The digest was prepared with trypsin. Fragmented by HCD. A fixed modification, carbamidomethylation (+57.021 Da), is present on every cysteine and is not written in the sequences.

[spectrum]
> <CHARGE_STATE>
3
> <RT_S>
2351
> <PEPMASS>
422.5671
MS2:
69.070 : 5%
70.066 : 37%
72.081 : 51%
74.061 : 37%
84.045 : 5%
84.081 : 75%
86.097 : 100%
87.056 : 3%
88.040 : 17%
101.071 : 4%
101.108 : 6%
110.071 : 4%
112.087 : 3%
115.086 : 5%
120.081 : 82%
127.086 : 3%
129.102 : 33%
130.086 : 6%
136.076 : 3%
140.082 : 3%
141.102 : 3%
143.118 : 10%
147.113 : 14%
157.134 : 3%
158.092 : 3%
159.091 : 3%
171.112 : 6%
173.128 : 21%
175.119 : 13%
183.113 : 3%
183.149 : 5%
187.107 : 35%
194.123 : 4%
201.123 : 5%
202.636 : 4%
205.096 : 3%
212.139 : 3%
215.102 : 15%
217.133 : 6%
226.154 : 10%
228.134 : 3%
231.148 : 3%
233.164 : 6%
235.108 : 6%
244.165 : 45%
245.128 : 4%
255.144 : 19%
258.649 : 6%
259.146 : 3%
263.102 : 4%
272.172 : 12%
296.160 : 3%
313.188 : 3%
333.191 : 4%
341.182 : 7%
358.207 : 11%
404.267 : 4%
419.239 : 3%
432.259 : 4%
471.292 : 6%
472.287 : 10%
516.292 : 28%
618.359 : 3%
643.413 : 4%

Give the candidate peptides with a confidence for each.
KFGVTDFINPK
Confidence: 0.99
Competing matches: none found

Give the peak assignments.
y1+ 147.113
y1++ 74.061
y2+ 244.165
y3+ 358.207
y4+ 471.292
y5+ 618.359
b3+ 333.191
b4+ 432.259
y1-H2O+ 129.102
y1-NH3+ 130.086
y2-H2O+ 226.154
y3-NH3+ 341.182
b2-NH3+ 259.146
b3-H2O++ 158.092
a1+ 101.108
a4+ 404.267
int. VT-CO 173.128
int. VT-H2O 183.113
int. VT 201.123
int. FG 205.096
int. IN 228.134
int. DF-CO 235.108
int. DF 263.102
Imm-P 70.066
Imm-V 72.081
Imm-K-NH3 84.081
Imm-L/I 86.097
Imm-N 87.056
Imm-D 88.040
Imm-F 120.081

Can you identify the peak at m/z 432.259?
At m/z 432.259: b4+, corresponding to the first 4 residues (KFGV), charge 1+.